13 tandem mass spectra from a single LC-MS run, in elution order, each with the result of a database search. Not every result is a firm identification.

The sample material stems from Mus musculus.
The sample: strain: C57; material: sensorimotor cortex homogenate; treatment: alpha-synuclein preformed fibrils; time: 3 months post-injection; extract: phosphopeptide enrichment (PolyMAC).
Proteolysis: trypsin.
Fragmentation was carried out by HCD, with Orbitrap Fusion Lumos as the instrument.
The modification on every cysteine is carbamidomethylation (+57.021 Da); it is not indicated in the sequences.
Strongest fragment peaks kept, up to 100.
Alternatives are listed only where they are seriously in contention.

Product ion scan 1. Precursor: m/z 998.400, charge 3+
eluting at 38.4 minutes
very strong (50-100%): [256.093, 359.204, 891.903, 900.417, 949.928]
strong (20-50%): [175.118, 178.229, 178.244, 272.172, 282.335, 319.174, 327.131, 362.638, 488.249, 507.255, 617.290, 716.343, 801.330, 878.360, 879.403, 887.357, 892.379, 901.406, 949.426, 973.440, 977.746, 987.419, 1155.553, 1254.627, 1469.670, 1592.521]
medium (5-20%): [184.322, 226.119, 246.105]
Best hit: DGTAPPPQSPSSPGSGQDEDWS(ph)DEESPR via the M+1 peak
Probability: 90%
Protein match: Protein kinase C and casein kinase II substrate protein 3 (Pacsin3, Q99JB8); Residues: 333-360
Assigned peaks: 175.118 [y1+] | 246.105 [a3+] | 256.093 [b3-H2O+] | 272.172 [y2+] | 327.131 [b4-H2O+] | 359.204 [y3+] | 488.249 [y4+] | 507.255 [internal PPPQS] | 617.290 [y5+] | 801.330 [y7-H3PO4+] | 987.419 [y8-H3PO4+]

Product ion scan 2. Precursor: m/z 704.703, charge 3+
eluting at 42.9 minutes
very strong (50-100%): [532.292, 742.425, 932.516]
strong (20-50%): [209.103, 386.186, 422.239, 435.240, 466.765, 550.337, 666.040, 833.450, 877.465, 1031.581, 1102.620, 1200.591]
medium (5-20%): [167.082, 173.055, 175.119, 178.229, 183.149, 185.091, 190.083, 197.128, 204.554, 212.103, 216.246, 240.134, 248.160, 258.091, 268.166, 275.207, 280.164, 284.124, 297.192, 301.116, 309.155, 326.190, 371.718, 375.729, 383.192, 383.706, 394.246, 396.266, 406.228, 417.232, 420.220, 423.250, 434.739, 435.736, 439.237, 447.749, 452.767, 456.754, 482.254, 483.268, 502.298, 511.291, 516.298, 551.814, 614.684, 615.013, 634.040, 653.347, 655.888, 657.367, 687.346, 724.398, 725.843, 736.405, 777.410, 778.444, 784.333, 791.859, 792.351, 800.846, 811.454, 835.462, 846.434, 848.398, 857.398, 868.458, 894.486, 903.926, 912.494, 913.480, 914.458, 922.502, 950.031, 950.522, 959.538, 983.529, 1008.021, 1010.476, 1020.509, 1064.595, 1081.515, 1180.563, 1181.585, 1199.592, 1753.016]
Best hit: PGPGIKPGEVVATS(ph)PLPCKK
Probability: 99%
Protein match: Inositol-3-phosphate synthase 1 (Isyna1, Q9JHU9); Residues: 511-530
Assigned peaks: 212.103 [internal GPG] | 258.091 [internal PC] | 268.166 [internal PGI] | 275.207 [y2+] | 284.124 [internal PGE] | 309.155 [b4+] | 371.718 [y6++] | 383.192 [internal PGEV] | 386.186 [internal PCK] | 394.246 [a5+] | 406.228 [y7-H3PO4++] | 417.232 [b9++] | 422.239 [b5+] | 435.240 [y3+] | 456.754 [y8-H3PO4++] | 466.765 [b10++] | 516.298 [b11++] | 532.292 [y4+] | 550.337 [b6+] | 551.814 [b12++] | 653.347 [y18+++] | 725.843 [b15-NH3++] | 742.425 [y6+] | 811.454 [y7-H3PO4+] | 833.450 [b9+] | 912.494 [y8-H3PO4+] | 932.516 [b10+] | 983.529 [y9-H3PO4+] | 1008.021 [y19++] | 1010.476 [y8+] | 1031.581 [b11+] | 1081.515 [y9+] | 1102.620 [b12+] | 1180.563 [y10+]

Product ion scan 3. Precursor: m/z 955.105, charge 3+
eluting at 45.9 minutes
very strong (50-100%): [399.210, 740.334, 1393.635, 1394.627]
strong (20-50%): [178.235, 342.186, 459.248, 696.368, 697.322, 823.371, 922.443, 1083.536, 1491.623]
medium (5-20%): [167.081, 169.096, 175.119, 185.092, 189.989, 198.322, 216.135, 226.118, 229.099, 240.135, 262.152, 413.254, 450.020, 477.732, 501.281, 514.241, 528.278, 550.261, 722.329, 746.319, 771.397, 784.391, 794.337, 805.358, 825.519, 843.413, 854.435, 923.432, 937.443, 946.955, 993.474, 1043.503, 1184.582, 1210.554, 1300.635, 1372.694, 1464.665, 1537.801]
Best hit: DSKPMLVGSGAASVAPSSEAVT(ph)PEDHSR via the M+1 peak
Probability: 90%
Protein match: E3 ubiquitin-protein ligase TTC3 (Ttc3, O88196); Residues: 1030-1057
Assigned peaks: 167.081 [internal PS-H2O] | 169.096 [internal AP] | 175.119 [y1+] | 185.092 [internal PS] | 216.135 [internal SK] | 229.099 [internal PM] | 262.152 [y2+] | 342.186 [internal PML] | 399.210 [y3+] | 477.732 [b10-H2O++] | 514.241 [y4+] | 697.322 [y13-H3PO4++] | 722.329 [y6-H2O+] | 740.334 [y6+] | 746.319 [y13++] | 771.397 [b7+] | 823.371 [y7-H3PO4+] | 922.443 [y8-H3PO4+] | 993.474 [y9-H3PO4+] | 1043.503 [b11+] | 1184.582 [b13-NH3+] | 1300.635 [b14+] | 1393.635 [y13-H3PO4+] | 1394.627 [y13-H3PO4+ 13C] | 1464.665 [y14-H3PO4+] | 1491.623 [y13+]

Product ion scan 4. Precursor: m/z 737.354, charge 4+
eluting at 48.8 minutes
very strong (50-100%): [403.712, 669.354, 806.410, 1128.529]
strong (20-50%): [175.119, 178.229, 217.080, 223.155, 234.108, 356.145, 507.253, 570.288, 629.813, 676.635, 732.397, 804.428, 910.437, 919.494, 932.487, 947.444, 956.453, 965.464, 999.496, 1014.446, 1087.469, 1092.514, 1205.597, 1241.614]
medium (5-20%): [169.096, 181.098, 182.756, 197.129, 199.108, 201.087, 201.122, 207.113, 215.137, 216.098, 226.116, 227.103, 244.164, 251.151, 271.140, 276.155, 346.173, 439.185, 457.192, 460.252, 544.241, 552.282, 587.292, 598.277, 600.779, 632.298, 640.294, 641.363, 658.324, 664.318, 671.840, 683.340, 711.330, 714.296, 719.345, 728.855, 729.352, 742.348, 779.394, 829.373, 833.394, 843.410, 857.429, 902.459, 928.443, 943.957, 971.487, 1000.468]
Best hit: PGSSQLVHIPEETQENISTS(ph)PKSSSAR
Probability: 75%
Other candidates: PGSSQLVHIPEETQENIST(ph)SPKSSSAR (confidence 10%); PGSSQLVHIPEETQENIS(ph)TSPKSSSAR (confidence 5%)
The site of the modification is ambiguous.
Protein match: Phospholipid phosphatase-related protein type 4 (Plppr4, Q7TME0); Residues: 530-556
Assigned peaks, assuming the first: 175.119 [y1+] | 356.145 [internal PEE] | 403.712 [b8++] | 439.185 [b5-H2O+] | 457.192 [internal PEET] | 460.252 [b9++] | 507.253 [y5+] | 544.241 [y10++] | 552.282 [b6-H2O+] | 570.288 [b6+] | 600.779 [y11++] | 641.363 [a7+] | 669.354 [b7+] | 676.635 [y18+++] | 714.296 [internal PEETQE] | 732.397 [y7+] | 806.410 [b8+] | 902.459 [b9-NH3+] | 919.494 [b9+] | 965.464 [b18-NH3++] | 1014.446 [y18++] | 1087.469 [y10+]

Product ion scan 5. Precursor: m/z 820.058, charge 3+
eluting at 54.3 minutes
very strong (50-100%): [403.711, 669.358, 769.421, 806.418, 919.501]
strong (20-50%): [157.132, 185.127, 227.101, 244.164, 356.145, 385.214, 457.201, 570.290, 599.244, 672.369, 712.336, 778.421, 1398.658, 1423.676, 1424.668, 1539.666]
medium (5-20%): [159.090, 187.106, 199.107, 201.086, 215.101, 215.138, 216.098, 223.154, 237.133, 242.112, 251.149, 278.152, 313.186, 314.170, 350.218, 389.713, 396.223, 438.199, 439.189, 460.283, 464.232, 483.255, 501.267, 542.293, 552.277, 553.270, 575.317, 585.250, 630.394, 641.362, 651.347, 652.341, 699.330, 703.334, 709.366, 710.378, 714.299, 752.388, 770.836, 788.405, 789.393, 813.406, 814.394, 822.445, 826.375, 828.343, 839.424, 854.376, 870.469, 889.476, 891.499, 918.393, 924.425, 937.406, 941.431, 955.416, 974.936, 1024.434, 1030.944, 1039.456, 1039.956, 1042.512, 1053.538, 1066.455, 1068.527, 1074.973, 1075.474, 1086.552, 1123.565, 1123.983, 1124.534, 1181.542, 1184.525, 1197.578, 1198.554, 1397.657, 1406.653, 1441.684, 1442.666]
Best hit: PGSSQLVHIPEETQENISTS(ph)PK
Probability: 90%
Other candidates: PGSSQLVHIPEETQENIS(ph)TSPK (confidence 10%)
The site of the modification is ambiguous.
Protein match: Phospholipid phosphatase-related protein type 4 (Plppr4, Q7TME0); Residues: 530-551
Assigned peaks, assuming the first: 199.107 [internal PE-CO] | 216.098 [internal SQ] | 223.154 [internal HI-CO] | 227.101 [internal PE] | 237.133 [internal VH] | 242.112 [b3+] | 244.164 [y2+] | 251.149 [internal HI] | 313.186 [y3-H3PO4+] | 350.218 [internal LVH] | 356.145 [internal PEE] | 403.711 [b8++] | 439.189 [b5-H2O+] | 457.201 [b5+] | 501.267 [y5-H3PO4+] | 542.293 [a6+] | 552.277 [b6-H2O+] | 553.270 [b6-NH3+] | 570.290 [b6+] | 585.250 [internal PEETQ] | 599.244 [y5+] | 641.362 [a7+] | 651.347 [b7-H2O+] | 652.341 [b7-NH3+] | 669.358 [b7+] | 712.336 [y6+] | 714.299 [internal PEETQE] | 752.388 [b14++] | 778.421 [a8+] | 788.405 [b8-H2O+] | 789.393 [b8-NH3+] | 806.418 [b8+] | 814.394 [precursor-NH3+++] | 826.375 [y7+] | 919.501 [b9+] | 937.406 [y8-H2O+] | 955.416 [y8+] | 1066.455 [y9-NH3+] | 1086.552 [y10-H3PO4+] | 1184.525 [y10+] | 1441.684 [y13-H3PO4+] | 1539.666 [y13+]

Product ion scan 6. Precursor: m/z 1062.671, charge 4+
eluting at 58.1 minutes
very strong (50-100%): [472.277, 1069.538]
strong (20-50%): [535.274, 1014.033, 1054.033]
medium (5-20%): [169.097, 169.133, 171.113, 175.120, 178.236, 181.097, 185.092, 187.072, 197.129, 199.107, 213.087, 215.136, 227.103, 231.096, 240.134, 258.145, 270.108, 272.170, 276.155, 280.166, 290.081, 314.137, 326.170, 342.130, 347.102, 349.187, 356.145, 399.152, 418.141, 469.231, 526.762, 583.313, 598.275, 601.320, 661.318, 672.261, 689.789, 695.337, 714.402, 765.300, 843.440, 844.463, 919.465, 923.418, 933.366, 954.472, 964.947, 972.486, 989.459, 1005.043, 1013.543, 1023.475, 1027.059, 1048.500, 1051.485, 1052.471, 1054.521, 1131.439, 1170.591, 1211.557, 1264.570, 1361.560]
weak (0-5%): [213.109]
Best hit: ETEVS(ph)KGS(ph)AES(ph)PDEGITTTEGEGECEQTPEELEPVEK
Probability: 15%
Other candidates: ETEVSKGS(ph)AES(ph)PDEGIT(ph)TTEGEGECEQTPEELEPVEK (confidence 10%); ETEVS(ph)KGSAES(ph)PDEGIT(ph)TTEGEGECEQTPEELEPVEK (confidence 10%); ETEVSKGS(ph)AES(ph)PDEGITT(ph)TEGEGECEQTPEELEPVEK (confidence 10%); something else (confidence 55%)
The site of the modification is ambiguous.
Assigned peaks, assuming the first: 169.133 [internal PV-CO] | 171.113 [internal GI] | 181.097 [internal TP-H2O] | 187.072 [internal EG] | 197.129 [internal PV] | 199.107 [internal TP] | 213.087 [b2-H2O+] | 227.103 [internal PE] | 231.096 [b2+] | 258.145 [y2-H2O+] | 276.155 [y2+] | 290.081 [internal EC] | 326.170 [internal EPV] | 342.130 [b3-H2O+] | 347.102 [internal GEC] | 356.145 [internal PEE] | 399.152 [internal PDEG] | 418.141 [internal CEQ] | 469.231 [internal PEEL] | 472.277 [y4+] | 526.762 [y9-NH3++] | 535.274 [y9++] | 583.313 [y5-H2O+] | 598.275 [internal PEELE] | 601.320 [y5+] | 714.402 [y6+] | 843.440 [y7+] | 954.472 [y8-H2O+] | 972.486 [y8+] | 1069.538 [y9+] | 1170.591 [y10+]

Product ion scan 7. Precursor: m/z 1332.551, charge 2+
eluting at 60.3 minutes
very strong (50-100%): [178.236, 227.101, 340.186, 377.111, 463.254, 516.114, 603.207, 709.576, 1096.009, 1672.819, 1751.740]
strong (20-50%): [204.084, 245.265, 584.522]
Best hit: unknown

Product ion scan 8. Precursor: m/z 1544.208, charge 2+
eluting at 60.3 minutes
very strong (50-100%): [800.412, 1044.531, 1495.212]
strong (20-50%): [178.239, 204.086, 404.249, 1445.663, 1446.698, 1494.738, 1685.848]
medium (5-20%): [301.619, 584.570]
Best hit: TQSESETQESLT(ph)PSEVTKPFPPSDASVK via the M+1 peak
Probability: 15%
Other candidates: T(ph)QSESETQESLTPSEVTKPFPPSDASVK via the M+1 peak (confidence 10%); TQSESETQES(ph)LTPSEVTKPFPPSDASVK via the M+1 peak (confidence 10%); TQSES(ph)ETQESLTPSEVTKPFPPSDASVK via the M+1 peak (confidence 10%); something else (confidence 55%)
The site of the modification is ambiguous.
Assigned peaks, assuming the first: 404.249 [y4+] | 800.412 [y8+] | 1044.531 [y10+] | 1494.738 [precursor-H3PO4++] | 1685.848 [y16+]

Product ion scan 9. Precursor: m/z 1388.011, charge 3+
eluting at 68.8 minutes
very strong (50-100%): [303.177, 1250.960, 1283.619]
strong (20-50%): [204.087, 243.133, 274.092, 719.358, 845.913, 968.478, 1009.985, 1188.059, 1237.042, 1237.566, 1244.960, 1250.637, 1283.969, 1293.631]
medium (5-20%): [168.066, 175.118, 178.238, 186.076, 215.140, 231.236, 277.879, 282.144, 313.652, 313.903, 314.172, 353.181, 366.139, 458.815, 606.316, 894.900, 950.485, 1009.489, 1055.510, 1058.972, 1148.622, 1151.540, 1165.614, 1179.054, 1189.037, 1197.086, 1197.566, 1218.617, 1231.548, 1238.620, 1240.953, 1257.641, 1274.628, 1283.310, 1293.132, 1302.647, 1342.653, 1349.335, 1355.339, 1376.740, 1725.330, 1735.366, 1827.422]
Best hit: LEAPPSPSLGSGLGSKPLPPYPTEPSS(ph)PERSPPSPATDQR via the M+1 peak
Probability: 80%
Other candidates: LEAPPSPSLGSGLGSKPLPPYPTEPS(ph)SPERSPPSPATDQR via the M+1 peak (confidence 10%)
The site of the modification is ambiguous.
Protein match: Capping protein, Arp2/3 and myosin-I linker protein 2 (Carmil2, Q3V3V9); Residues: 1251-1290
Assigned peaks, assuming the first: 175.118 [y1+] | 215.140 [a2+] | 243.133 [b2+] | 282.144 [internal PPS] | 303.177 [y2+] | 314.172 [b3+] | 353.181 [internal APPS] | 606.316 [y11++] | 719.358 [y13++] | 845.913 [y16-H3PO4++] | 894.900 [y16++] | 968.478 [y9+] | 1009.489 [y19-H3PO4++] | 1009.985 [y19-H3PO4++ 13C] | 1055.510 [y10+] | 1188.059 [y22-H3PO4++] | 1237.042 [y22++] | 1293.132 [y24-H3PO4++] | 1293.631 [y24-H3PO4++ 13C]

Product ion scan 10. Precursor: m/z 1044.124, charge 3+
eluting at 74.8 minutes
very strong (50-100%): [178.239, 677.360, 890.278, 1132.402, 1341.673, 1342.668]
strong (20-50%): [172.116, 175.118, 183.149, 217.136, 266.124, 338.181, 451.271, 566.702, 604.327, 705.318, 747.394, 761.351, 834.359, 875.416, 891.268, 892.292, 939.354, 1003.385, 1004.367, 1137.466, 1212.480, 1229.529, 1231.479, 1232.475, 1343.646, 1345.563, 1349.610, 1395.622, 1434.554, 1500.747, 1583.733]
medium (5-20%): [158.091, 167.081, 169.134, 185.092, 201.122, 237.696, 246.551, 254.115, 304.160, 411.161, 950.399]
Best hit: HQM(ox)SCDDIEVLSTGTPLQQES(ph)PELYR via the M+1 peak
Probability: 90%
Protein match: Junctophilin-3 (Jph3, Q9ET77); Residues: 437-462
Assigned peaks: 158.091 [y1-NH3+] | 175.118 [y1+] | 266.124 [b2+] | 338.181 [y2+] | 451.271 [y3+] | 566.702 [b9++] | 677.360 [y5+] | 875.416 [y7-H3PO4+] | 890.278 [b7+] | 1132.402 [b9+] | 1212.480 [y9-NH3+] | 1229.529 [y9+] | 1231.479 [b10+] | 1232.475 [b10+ 13C] | 1341.673 [y11-H3PO4+] | 1342.668 [y11-H3PO4+ 13C]

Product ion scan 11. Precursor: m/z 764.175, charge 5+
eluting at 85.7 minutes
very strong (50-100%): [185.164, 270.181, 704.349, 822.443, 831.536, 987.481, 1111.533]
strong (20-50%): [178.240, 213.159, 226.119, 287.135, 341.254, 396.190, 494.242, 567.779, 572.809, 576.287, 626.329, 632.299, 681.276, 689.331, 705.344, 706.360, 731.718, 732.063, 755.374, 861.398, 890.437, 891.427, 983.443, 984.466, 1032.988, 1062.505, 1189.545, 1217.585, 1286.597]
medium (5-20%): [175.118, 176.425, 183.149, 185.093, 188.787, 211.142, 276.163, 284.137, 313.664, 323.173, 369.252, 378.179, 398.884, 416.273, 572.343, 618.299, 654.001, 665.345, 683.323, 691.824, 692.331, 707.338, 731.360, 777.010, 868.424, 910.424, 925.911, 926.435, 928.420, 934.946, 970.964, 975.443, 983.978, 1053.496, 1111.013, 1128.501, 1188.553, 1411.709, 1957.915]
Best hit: IVGVPLELEQSTHRHT(ph)PETEVPPSNPWQNWTR via the M+2 peak
Probability: 40%
Other candidates: IVGVPLELEQSTHRHT(ph)PETEVPPSN(deam)PWQNWTR via the M+1 peak (confidence 15%); IVGVPLELEQS(ph)THRHTPETEVPPSNPWQNWTR via the M+2 peak (confidence 15%); IVGVPLELEQST(ph)HRHTPETEVPPSNPWQNWTR via the M+2 peak (confidence 10%); something else (confidence 20%)
Assigned peaks, assuming the first: 175.118 [y1+] | 185.164 [a2+] | 213.159 [b2+] | 270.181 [b3+] | 276.163 [y2+] | 341.254 [a4+] | 369.252 [b4+] | 396.190 [internal PPSN] | 494.242 [y7++] | 576.287 [y4+] | 683.323 [y11-NH3++] | 691.824 [y11++] | 692.331 [y11++ 13C] | 704.349 [y5+] | 890.437 [y6+] | 987.481 [y7+] | 1128.501 [y18++] | 1188.553 [y9+] | 1957.915 [b17-NH3+]

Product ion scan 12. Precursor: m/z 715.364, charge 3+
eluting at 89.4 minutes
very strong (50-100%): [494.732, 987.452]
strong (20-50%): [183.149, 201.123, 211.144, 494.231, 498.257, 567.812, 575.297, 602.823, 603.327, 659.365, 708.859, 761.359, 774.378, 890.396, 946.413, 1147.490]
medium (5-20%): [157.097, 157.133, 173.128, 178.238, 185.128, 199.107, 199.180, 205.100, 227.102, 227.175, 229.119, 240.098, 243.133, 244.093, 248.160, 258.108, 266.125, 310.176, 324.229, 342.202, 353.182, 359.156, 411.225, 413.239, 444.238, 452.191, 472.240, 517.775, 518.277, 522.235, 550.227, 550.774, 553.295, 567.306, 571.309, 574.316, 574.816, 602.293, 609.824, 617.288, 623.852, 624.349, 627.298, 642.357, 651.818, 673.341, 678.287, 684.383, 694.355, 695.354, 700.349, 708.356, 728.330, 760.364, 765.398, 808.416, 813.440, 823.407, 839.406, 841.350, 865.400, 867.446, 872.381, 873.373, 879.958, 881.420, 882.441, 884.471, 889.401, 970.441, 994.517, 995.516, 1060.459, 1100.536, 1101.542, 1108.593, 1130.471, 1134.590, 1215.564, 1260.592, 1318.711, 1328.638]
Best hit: unidentified

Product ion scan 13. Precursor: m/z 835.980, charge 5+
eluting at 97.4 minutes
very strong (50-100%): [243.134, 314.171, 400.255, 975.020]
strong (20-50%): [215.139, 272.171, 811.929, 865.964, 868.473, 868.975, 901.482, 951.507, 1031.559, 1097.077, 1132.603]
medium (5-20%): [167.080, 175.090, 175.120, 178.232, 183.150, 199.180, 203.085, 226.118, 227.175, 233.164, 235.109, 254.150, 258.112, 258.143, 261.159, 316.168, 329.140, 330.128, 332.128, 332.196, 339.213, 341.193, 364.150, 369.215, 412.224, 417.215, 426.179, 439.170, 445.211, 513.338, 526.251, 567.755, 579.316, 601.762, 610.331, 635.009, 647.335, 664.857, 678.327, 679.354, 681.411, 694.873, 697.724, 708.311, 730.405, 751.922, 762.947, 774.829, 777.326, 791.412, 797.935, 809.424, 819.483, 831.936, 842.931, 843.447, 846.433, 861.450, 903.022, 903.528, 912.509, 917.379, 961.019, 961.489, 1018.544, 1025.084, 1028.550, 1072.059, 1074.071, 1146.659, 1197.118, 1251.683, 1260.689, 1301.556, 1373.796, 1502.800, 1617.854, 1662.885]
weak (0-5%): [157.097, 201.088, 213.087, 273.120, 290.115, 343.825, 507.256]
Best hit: RLS(ph)LQLPILHHAYLPSIGGVDASCVS(ph)PCVS(ph)PTAS(ph)PR
Probability: 70%
Other candidates: RLS(ph)LQLPILHHAYLPSIGGVDAS(ph)CVSPCVS(ph)PTAS(ph)PR (confidence 10%); something else (confidence 20%)
The site of the modification is ambiguous.
Assigned peaks, assuming the first: 175.120 [y1+] | 258.143 [internal SIG] | 272.171 [y2+] | 339.213 [b3-H3PO4+] | 341.193 [y3-H3PO4+] | 412.224 [y4-H3PO4+] | 439.170 [y3+] | 579.316 [b14+++] | 610.331 [y6-H3PO4+] | 678.327 [b5+] | 681.411 [b12-H3PO4++] | 694.873 [b11++] | 708.311 [y6+] | 730.405 [b12++] | 762.947 [b13-H3PO4++] | 777.326 [y7-H3PO4+] | 791.412 [b6+] | 811.929 [b13++] | 819.483 [b14-H3PO4++] | 868.473 [b14++] | 868.975 [b14++ 13C] | 951.507 [b16-H2O++] | 1025.084 [b19-H3PO4++] | 1074.071 [b19++] | 1251.683 [b10+]